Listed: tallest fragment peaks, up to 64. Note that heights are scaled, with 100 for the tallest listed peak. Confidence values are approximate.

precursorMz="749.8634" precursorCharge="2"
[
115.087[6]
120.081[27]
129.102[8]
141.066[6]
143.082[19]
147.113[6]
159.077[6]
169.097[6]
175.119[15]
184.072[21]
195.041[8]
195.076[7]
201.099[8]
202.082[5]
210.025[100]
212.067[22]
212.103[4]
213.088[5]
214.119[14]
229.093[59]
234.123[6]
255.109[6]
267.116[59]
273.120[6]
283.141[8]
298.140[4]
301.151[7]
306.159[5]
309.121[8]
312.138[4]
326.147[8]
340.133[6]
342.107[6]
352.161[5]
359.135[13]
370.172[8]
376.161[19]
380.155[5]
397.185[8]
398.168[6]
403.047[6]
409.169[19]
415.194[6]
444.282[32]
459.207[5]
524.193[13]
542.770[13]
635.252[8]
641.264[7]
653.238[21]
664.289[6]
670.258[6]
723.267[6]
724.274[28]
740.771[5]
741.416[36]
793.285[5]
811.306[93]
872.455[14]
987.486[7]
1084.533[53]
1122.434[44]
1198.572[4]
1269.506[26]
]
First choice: AAASNPDMPAEPTVK
Certainty: firm, 99%
Could also be: nothing close
PTMs: none
Precursor error: -0.7 ppm
Protein match: Tic22-like (Esi_0371_0006, D7FZH1)
Protein positions: 322-336
Protein's organism: Ectocarpus siliculosus
Stretches of unproven order: P9-E11, P12-V14
Fragment ions: 147.113 -> y1 +K | 444.282 -> y4 +PTV | 741.416 -> y7 +PAE | 872.455 -> y8 +M | 987.486 -> y9 +D | 1084.533 -> y10 +P | 542.770 -> y10^2 | 1198.572 -> y11 +N | 143.082 -> b2 +AA | 214.119 -> b3 +A | 301.151 -> b4 +S | 415.194 -> b5 +N | 129.102 -> y1-18 | 283.141 -> b4-18 | 397.185 -> b5-18 | 398.168 -> b5-17 | 115.087 -> a2 | 255.109 -> int(ASN-18) | 273.120 -> int(ASN) | 298.140 -> int(PAE) | 370.172 -> int(ASNP) | 641.264 -> int(PDMPAE)

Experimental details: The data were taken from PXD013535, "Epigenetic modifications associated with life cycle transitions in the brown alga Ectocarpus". Species: Ectocarpus siliculosus. Experimental condition: strain: Ec32; material: histones from isolated nuclei; extract: acid-extracted histones, SDS-PAGE gel band, protease digest. Proteins were cut into peptides with trypsin. Instrument: Q Exactive HF-X; fragmentation: HCD.